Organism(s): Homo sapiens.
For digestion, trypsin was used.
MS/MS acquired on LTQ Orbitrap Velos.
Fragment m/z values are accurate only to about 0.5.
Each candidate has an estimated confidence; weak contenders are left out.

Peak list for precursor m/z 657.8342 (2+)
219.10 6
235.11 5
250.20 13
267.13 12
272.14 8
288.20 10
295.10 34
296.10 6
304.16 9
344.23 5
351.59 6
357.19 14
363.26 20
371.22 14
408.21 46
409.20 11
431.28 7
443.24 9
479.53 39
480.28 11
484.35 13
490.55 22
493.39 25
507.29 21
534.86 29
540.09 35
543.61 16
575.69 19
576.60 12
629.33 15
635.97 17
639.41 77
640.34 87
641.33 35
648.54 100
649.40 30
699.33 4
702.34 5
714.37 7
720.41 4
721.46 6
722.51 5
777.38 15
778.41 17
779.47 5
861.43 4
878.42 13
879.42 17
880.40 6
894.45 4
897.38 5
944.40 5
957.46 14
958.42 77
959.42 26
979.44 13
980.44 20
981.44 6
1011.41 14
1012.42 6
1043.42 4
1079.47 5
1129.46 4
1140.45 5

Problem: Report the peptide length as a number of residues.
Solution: 11 amino acid residues.

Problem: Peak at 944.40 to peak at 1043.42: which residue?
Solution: With a residue mass of 99.07, valine (V) matches the gap of 99.02.

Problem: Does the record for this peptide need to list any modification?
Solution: Yes. To report: oxidation on M5 and a heavy SILAC label on R11.

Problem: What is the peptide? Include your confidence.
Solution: LDQPM(+15.99)TEIVSR(+10.01) - very strong

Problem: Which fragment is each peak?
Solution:
648.54	prec-H2O^2
958.42	y8
479.53	y8^2
959.42	y8+i
371.22	y3
357.19	b3
484.35	y4
272.14	y2
431.28	y7^2
714.37	y6
702.34	b6
944.40	b8
861.43	y7
1043.42	b9

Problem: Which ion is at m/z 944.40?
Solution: At m/z 944.40: b8, corresponding to the first 8 residues (LDQPMTEI), charge 1+.

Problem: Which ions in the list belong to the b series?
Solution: b3, b6, b8 and b9.

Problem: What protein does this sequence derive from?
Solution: Ubiquitin-like modifier-activating enzyme 1 (UBA1, P22314), residues 1011 to 1021.

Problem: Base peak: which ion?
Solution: The ion at m/z 648.54 is prec-H2O^2, corresponding to the whole peptide after loss of water.